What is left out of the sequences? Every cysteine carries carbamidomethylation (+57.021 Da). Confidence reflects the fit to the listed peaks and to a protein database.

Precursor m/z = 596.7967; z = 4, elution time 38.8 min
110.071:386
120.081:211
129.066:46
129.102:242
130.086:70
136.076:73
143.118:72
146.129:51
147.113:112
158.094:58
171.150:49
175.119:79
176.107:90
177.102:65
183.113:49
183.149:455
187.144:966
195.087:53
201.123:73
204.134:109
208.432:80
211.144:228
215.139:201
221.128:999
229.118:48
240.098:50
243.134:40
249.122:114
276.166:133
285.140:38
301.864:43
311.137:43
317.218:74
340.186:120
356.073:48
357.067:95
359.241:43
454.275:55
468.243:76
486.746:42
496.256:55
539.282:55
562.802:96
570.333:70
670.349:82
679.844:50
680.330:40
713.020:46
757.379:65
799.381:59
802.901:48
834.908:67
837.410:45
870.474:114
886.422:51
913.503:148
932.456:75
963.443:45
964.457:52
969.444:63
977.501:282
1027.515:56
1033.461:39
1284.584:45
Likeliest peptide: TFPLEQAAAAHTLM(ox)ESSEHIGK
Posterior probability: 99%
Also possible: none close
Error: +4.1 ppm
Share of listed intensity explained: 41%
Bonds covered: 13 of 21
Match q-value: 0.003
Observed mass: 2383.158 Da
What each peak is: {"immonium H": 110.07, "immonium F": 120.08, "y1-H2O": 129.10, "y1-NH3": 130.09, "y1": 147.11, "y2": 204.13, "a2": 221.13, "b2": 249.12, "y3": 317.22, "internal PLE": 340.19, "y4": 454.28, "internal PLEQ": 468.24, "internal PLEQA": 539.28, "y6": 670.35, "y19+++": 680.33, "y7": 757.38, "y15++": 799.38, "y16-CH4SO++": 802.90, "y16++": 834.91, "y8": 886.42, "y18++": 963.44, "y9": 1033.46}

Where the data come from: Proteins were subjected to digestion with trypsin. Instrument: Q Exactive; fragmentation: HCD.